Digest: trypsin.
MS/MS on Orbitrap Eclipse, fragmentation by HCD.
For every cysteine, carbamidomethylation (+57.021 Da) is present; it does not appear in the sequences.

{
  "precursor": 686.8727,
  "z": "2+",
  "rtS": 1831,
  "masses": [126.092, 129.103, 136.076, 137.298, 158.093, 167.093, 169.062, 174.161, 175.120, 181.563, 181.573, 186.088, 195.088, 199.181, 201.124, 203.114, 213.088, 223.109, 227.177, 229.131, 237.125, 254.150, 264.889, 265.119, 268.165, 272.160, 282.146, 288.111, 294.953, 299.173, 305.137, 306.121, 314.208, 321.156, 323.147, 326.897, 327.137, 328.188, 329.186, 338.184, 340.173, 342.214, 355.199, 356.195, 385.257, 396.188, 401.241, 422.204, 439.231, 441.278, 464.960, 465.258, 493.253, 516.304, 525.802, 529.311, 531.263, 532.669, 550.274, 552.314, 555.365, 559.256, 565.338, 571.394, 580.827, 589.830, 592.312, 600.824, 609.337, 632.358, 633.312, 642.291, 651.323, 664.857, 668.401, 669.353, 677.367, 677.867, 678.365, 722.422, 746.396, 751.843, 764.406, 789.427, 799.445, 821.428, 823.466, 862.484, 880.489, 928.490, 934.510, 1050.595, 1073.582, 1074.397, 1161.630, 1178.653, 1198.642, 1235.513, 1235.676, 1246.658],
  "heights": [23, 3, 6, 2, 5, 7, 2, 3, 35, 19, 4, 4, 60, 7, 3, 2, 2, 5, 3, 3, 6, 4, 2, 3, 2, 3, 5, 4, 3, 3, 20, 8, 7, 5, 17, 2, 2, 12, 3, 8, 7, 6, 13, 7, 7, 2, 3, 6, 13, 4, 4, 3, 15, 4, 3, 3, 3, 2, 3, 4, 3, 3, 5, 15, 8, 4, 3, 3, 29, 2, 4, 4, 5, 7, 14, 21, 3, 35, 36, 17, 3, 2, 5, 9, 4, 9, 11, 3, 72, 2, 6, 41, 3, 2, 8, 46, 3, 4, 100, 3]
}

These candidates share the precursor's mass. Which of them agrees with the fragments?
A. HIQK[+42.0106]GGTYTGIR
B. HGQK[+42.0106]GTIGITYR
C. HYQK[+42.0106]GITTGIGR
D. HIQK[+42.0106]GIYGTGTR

B. Count of matched b and y ions: 5 for A, 21 for B, 3 for C and 3 for D.

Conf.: 0.99
Fragment assignments: y11 = 1235.676, y8 = 880.489, b2 = 195.088, y10 = 1178.653, y9 = 1050.595, parent-NH3++ = 678.365, y1 = 175.120, parent-H2O++ = 677.867, y5 = 609.337, imm(K(ac)-NH3) = 126.092, b3-H2O = 305.137, b3 = 323.147, y6 = 722.422, b4 = 493.253, y3 = 439.231, y7 = 823.466, b8 = 821.428, b3-NH3 = 306.121, y10-NH3 = 1161.630, y2 = 338.184, y10-H2O++ = 580.827, int GQK[+42.0106] = 356.195, a2 = 167.093, imm(Y) = 136.076, y3-NH3 = 422.204, b9 = 934.510, int TY-CO = 237.125, b7 = 764.406, y1-NH3 = 158.093, b6 = 651.323, y2-NH3 = 321.156, b6-H2O = 633.312, int GTI-H2O = 254.150, int GQ = 186.088, y4 = 552.314, y10++ = 589.830, int GTI = 272.160, y5-NH3 = 592.312, int QK[+42.0106] = 299.173, int TY = 265.119, y9++ = 525.802, y8-H2O = 862.484, b7-H2O = 746.396, b5 = 550.274, a4 = 465.258